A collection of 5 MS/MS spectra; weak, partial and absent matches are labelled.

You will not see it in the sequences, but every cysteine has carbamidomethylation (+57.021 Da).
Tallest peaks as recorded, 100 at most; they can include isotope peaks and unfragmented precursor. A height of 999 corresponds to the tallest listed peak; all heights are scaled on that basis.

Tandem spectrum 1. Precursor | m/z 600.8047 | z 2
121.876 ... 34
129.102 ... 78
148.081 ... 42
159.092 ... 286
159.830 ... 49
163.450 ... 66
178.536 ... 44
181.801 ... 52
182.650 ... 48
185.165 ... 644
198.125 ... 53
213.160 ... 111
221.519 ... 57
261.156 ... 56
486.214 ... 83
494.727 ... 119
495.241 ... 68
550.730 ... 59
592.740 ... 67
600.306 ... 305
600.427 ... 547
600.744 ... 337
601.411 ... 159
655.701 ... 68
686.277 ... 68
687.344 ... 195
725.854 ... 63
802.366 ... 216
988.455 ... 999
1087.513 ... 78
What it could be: unidentified

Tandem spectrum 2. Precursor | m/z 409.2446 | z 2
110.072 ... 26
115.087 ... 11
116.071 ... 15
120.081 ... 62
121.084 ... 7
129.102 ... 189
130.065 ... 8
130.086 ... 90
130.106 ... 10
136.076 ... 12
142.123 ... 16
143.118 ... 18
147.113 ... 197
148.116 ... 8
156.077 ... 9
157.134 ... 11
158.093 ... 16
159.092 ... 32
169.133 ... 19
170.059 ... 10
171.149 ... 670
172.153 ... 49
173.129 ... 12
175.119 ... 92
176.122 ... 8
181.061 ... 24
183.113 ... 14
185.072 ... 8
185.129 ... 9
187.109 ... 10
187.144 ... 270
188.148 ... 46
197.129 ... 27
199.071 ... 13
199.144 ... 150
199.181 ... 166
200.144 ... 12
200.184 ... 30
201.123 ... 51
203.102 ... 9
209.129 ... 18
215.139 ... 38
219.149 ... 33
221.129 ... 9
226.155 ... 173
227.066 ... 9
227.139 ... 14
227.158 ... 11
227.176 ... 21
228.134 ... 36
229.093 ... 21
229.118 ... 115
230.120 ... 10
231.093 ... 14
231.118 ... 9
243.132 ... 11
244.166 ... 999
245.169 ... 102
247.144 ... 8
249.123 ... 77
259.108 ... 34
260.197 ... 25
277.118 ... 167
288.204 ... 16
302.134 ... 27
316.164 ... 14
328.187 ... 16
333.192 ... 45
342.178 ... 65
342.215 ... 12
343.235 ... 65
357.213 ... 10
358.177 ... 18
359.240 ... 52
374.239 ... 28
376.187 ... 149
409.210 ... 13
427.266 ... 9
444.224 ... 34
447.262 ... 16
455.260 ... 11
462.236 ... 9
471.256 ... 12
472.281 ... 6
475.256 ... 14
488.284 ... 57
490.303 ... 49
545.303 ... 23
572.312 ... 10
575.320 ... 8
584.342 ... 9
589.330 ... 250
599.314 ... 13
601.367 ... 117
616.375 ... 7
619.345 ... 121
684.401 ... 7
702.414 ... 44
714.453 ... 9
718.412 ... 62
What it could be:
1) VVEFVPK [good]
Fragment matches: 120.081: imm(F) | 121.084: imm(F)+i | 129.102: y1-18 | 130.086: y1-17 | 130.106: y1-18+i | 147.113: y1 | 148.116: y1+i | 169.133: internal VP-28 | 171.149: a2 | 172.153: a2+i | 197.129: internal VP | 199.144: b2 | 201.123: internal VE-28 | 219.149: internal FV-28 | 226.155: y2-18 | 227.139: y2-17 | 227.158: y2-18+i | 229.118: internal VE | 230.120: internal VE+i | 244.166: y2 | 245.169: y2+i | 247.144: internal FV | 249.123: internal EF-28 | 259.108: internal EF-18 | 277.118: internal EF | 328.187: b3 | 343.235: y3 | 358.177: internal VEF-18 | 376.187: internal VEF | 447.262: a4 | 475.256: b4 | 490.303: y4 | 619.345: y5 | 718.412: y6

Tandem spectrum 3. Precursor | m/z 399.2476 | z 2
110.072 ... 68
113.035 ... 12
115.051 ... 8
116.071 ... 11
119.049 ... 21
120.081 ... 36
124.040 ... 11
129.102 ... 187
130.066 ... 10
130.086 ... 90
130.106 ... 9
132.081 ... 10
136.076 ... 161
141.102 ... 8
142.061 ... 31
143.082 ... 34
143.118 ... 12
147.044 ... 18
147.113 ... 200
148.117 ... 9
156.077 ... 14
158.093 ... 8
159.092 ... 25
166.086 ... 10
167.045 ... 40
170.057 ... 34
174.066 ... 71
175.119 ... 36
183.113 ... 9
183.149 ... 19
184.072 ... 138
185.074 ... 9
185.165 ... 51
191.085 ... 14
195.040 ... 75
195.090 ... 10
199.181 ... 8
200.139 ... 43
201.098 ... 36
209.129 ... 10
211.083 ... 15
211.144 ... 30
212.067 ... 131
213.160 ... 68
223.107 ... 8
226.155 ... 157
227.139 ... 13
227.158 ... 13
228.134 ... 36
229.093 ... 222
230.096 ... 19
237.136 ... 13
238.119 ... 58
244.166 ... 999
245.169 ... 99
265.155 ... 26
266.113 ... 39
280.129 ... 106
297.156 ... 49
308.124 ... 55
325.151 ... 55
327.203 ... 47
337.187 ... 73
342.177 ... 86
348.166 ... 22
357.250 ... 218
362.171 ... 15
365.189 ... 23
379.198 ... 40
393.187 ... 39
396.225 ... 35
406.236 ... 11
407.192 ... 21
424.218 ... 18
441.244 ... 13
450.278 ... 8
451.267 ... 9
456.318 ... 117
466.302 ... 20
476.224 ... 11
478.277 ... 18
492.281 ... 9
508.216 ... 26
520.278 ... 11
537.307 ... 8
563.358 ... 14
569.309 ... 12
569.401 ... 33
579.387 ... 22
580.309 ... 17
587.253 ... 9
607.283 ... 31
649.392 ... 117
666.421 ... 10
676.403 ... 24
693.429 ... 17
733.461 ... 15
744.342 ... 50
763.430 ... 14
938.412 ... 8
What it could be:
1) NNIVIPK [fair]
Fragment matches: 129.102: y1-18 | 130.086: y1-17 | 130.106: y1-18+i | 147.113: y1 | 148.117: y1+i | 183.149: internal IP-28 | 185.165: internal IV-28 | 200.139: internal NI-28 | 201.098: a2 | 211.083: b2-18 | 211.144: internal IP | 212.067: b2-17 | 213.160: internal IV | 226.155: y2-18 | 227.139: y2-17 | 227.158: y2-18+i | 228.134: internal NI | 229.093: b2 | 230.096: b2+i | 244.166: y2 | 245.169: y2+i | 325.151: b3-17 | 327.203: internal NIV | 342.177: b3 | 357.250: y3 | 424.218: b4-17 | 441.244: b4 | 456.318: y4 | 537.307: b5-17 | 569.401: y5 | 666.421: y6-17

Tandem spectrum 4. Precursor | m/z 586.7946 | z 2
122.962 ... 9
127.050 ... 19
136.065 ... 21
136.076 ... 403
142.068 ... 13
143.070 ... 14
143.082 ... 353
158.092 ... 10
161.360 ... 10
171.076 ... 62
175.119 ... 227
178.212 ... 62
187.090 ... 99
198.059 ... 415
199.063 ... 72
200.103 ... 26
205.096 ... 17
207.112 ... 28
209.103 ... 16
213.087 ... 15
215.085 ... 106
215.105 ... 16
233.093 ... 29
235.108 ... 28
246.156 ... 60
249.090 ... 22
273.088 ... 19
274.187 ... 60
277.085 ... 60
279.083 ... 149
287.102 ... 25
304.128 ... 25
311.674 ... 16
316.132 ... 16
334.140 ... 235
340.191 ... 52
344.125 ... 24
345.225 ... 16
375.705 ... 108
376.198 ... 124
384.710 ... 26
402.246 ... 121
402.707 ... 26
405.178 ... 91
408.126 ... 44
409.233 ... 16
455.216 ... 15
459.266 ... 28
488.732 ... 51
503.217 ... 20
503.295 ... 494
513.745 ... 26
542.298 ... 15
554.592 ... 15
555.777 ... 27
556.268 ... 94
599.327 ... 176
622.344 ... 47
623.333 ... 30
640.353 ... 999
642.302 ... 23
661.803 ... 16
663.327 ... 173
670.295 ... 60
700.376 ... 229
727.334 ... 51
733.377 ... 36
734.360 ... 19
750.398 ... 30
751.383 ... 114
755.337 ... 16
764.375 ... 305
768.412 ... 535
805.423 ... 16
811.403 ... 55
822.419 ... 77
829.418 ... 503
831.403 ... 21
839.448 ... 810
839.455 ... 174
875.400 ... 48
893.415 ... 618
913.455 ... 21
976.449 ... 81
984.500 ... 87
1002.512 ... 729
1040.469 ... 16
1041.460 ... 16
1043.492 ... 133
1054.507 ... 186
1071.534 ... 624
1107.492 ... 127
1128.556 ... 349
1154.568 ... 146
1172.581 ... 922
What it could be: no confident match

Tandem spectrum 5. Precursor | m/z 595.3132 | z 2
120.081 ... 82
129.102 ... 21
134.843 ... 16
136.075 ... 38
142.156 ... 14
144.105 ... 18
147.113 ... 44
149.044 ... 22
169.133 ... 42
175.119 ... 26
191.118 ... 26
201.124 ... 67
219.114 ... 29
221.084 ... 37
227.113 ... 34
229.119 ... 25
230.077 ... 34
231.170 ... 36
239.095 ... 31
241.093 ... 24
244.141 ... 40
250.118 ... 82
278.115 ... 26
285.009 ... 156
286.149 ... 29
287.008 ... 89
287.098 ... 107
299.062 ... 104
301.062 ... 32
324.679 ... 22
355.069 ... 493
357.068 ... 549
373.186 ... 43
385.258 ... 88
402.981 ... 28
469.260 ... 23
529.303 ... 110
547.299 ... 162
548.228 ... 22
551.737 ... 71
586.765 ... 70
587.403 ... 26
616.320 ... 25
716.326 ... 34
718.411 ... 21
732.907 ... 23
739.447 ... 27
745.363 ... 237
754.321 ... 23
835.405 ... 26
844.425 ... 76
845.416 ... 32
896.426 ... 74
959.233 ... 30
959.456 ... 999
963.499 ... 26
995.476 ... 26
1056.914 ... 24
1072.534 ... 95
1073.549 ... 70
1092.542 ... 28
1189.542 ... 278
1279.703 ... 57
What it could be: unknown

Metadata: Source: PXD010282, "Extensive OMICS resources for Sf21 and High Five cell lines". Organisms in this study: Spodoptera frugiperda and Trichoplusia ni. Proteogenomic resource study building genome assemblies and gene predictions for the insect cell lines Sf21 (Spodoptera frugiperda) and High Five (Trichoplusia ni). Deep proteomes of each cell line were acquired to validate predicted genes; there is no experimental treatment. Cleaved with trypsin. Fragments with a clear isotope pattern were recalculated as singly charged ions.